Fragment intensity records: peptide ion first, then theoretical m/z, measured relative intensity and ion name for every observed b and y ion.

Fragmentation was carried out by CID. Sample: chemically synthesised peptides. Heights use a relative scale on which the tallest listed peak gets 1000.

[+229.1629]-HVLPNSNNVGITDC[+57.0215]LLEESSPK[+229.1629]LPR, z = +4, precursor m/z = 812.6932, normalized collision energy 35
272.172(10) (y2),
280.527(20) (y5+++),
367.229(20) (b1),
371.760(10) (y4++),
420.287(10) (y5++),
439.258(10) (b6++),
463.803(50) (y6++),
466.298(50) (b2),
496.280(30) (b7++),
499.966(10) (y11+++),
507.319(30) (y7++),
553.301(280) (b8++),
571.840(20) (y8++),
579.382(200) (b3),
591.652(10) (y13+++),
602.835(610) (b9++),
625.335(20) (y14+++),
631.346(130) (b10++),
636.361(40) (y9++),
663.029(20) (y15+++),
682.036(30) (y16+++),
687.888(120) (b11++),
692.904(30) (y10++),
715.059(40) (y17+++),
738.412(60) (b12++),
742.514(20) (y4),
749.446(50) (y11++),
753.073(30) (y18+++),
790.477(80) (b5),
791.088(160) (y19+++),
795.925(160) (b13++),
829.461(40) (y12++),
839.566(20) (y5),
858.113(20) (y21+++),
875.941(10) (b14++),
877.509(10) (b6),
886.974(130) (y13++),
890.464(240) (y22+++),
926.598(20) (y6),
928.158(20) (y23+++),
932.483(10) (b15++),
937.498(370) (y14++),
989.025(20) (b16++),
991.552(30) (b7),
992.867(30) (b23+++),
994.040(100) (y15++),
1013.630(50) (y7),
1022.551(1000) (y16++),
1025.218(20) (b24+++),
1053.546(20) (b17++),
1072.085(100) (y17++),
1105.595(20) (b8),
1118.068(10) (b18++),
1129.107(30) (y18++),
1161.583(20) (b19++),
1204.664(20) (b9)

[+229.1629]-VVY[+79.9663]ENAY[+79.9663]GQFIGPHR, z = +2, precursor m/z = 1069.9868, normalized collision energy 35
329.239(290) (b1),
409.231(190) (y3),
428.307(420) (b2),
456.246(20) (y8++),
466.252(1000) (y4),
577.761(20) (y9++),
579.336(250) (y5),
670.301(30) (y11++),
671.337(310) (b3),
726.405(470) (y6),
734.822(50) (y12++),
800.379(480) (b4),
854.463(120) (y7),
856.337(90) (y13++),
905.871(170) (y14++),
911.485(530) (y8),
914.422(420) (b5),
982.931(360) (b14++),
985.459(230) (b6),
1154.514(260) (y9),
1225.551(240) (y10),
1228.489(210) (b7),
1285.510(150) (b8),
1339.594(320) (y11),
1413.569(240) (b9),
1468.637(80) (y12),
1560.637(220) (b10),
1673.722(570) (b11),
1711.667(130) (y13),
1730.743(210) (b12),
1810.735(160) (y14),
1964.855(150) (b14)

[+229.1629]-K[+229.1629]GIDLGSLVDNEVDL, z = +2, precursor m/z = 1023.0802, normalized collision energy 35
565.353(130) (b7++),
587.428(70) (b1),
621.895(200) (b8++),
644.450(30) (b2),
671.429(140) (b9++),
728.942(1000) (b10++),
757.534(60) (b3),
785.964(160) (b11++),
850.485(620) (b12++),
872.561(490) (b4),
900.019(570) (b13++),
957.533(630) (b14++),
985.645(80) (b5),
1042.666(80) (b6),
1060.516(10) (y10),
1129.698(50) (b7),
1173.600(70) (y11),
1242.782(80) (b8),
1341.851(120) (b9),
1456.878(80) (b10),
1458.732(10) (y14),
1570.921(10) (b11)

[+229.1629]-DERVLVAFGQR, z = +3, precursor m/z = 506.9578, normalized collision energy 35
175.119(40) (y1),
315.674(110) (b3++),
345.197(650) (b1),
360.199(30) (y3),
365.208(30) (b4++),
421.750(70) (b5++),
471.285(100) (b6++),
474.240(50) (b2),
523.317(100) (y9++),
578.305(200) (y5),
580.337(140) (b8++),
587.838(1000) (y10++),
608.848(100) (b9++),
672.877(200) (b10++),
677.373(90) (y6),
790.457(40) (y7),
889.525(60) (y8)

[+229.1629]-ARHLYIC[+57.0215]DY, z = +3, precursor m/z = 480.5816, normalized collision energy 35
182.081(70) (y1),
297.108(70) (y2),
297.687(10) (b3++),
354.229(20) (b4++),
435.761(60) (b5++),
457.308(50) (b2),
492.303(180) (b6++),
572.318(210) (b7++),
629.832(1000) (b8++)

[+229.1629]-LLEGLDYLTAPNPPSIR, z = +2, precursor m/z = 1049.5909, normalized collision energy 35
343.254(140) (b1),
456.338(170) (b2),
472.288(20) (y4),
569.341(270) (y5),
585.381(330) (b3),
642.402(170) (b4),
683.383(20) (y6),
728.893(20) (y13++),
755.486(170) (b5),
780.436(630) (y7),
851.473(300) (y8),
870.513(1000) (b6),
952.521(360) (y9),
1033.577(190) (b7),
1065.605(180) (y10),
1146.661(300) (b8),
1228.668(910) (y11),
1247.708(190) (b9),
1318.746(210) (b10),
1343.695(250) (y12),
1456.779(60) (y13),
1513.801(350) (y14),
1529.841(140) (b12),
1626.894(10) (b13),
1642.844(150) (y15),
1755.928(170) (y16),
1924.063(30) (b16)